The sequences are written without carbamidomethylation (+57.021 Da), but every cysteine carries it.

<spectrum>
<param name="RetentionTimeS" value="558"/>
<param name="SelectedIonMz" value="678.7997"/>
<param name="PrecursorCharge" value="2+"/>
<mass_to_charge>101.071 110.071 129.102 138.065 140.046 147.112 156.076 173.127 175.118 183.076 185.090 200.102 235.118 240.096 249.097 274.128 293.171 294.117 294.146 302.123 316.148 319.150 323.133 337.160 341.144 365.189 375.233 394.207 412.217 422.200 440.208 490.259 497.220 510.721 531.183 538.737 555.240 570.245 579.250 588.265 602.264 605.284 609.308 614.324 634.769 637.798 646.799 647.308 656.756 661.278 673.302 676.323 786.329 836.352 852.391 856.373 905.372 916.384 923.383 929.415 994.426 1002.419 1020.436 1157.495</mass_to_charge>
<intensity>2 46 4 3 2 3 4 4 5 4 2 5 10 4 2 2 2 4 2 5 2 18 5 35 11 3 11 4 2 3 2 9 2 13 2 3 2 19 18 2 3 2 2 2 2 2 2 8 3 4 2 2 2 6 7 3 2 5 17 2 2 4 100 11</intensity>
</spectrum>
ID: AQHPSCADDISR
Match confidence: 0.99
Other contenders: none close
Chemical formula: C53H85N19O21S | Precursor mass error: -2.9 ppm | Intensity explained: 76% | Observed mass: 1355.585 Da | Residues the ladder does not order: A1-Q2, I10-S11
Fragment ions:
  101.071 imm. Q
  110.071 imm. H
  175.118 y1
  183.076 b2-NH3
  185.090 internal-PS
  200.102 b2
  235.118 internal-HP
  316.148 internal-DIS
  319.150 b3-H2O
  337.160 b3
  341.144 b6^2
  375.233 y3
  490.259 y4
  510.721 y9^2
  531.183 internal-PSCAD
  570.245 y10-H2O^2
  579.250 y10^2
  588.265 y5-NH3
  605.284 y5
  634.769 y11-NH3^2
  676.323 y6
  836.352 y7
  905.372 y8-H2O
  923.383 y8
  1002.419 y9-H2O
  1020.436 y9
  1157.495 y10

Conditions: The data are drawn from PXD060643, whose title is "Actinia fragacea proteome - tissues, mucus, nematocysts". Taxonomy: Actinia fragacea. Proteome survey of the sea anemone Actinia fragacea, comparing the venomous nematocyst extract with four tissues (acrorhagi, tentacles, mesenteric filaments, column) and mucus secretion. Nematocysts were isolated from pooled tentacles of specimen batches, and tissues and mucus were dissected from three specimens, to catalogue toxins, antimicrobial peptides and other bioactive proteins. The sample: extract: SDT buffer protein extract, trypsin digest. The peptides result from digestion with trypsin. For these measurements the instrument was Q Exactive HF.